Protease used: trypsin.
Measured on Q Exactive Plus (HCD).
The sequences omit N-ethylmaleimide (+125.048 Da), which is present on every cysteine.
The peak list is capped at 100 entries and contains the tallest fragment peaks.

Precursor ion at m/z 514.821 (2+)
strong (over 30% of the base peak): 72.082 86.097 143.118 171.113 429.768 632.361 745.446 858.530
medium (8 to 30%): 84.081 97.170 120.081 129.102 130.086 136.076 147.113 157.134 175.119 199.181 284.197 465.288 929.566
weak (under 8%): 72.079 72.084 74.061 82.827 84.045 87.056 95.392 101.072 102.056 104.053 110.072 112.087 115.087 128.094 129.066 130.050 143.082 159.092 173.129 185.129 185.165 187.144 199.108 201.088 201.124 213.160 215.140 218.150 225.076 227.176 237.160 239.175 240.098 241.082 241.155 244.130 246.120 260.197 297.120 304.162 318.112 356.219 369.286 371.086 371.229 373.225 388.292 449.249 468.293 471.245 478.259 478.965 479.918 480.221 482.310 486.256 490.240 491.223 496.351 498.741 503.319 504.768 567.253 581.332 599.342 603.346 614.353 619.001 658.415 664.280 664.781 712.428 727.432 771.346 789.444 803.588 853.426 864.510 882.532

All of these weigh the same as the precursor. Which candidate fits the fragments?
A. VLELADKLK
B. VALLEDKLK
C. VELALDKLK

B, which is VALLEDKLK. Matched ions (b and y): 8 for A, 14 for B and 7 for C.

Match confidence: firm
Assignments:
imm(V)	72.082
imm(E-18)	84.045
imm(K-17)	84.081
imm(L/I)	86.097
imm(E)	102.056
y1-18	129.102
y1-17	130.086
a2	143.118
y1	147.113
AL-28 internal	157.134
b2	171.113
AL internal	185.129
LL-28 internal	199.181
LL internal	227.176
DK internal	244.130
y2	260.197
b3	284.197
LLE internal	356.219
y6(2+)	373.225
y3	388.292
y7(2+)	429.768
y8(2+)	465.288
LLED internal	471.245
LEDK internal	486.256
y4	503.319
y5-18	614.353
y5	632.361
y6-18	727.432
y6	745.446
y7	858.530
b8	882.532
y8	929.566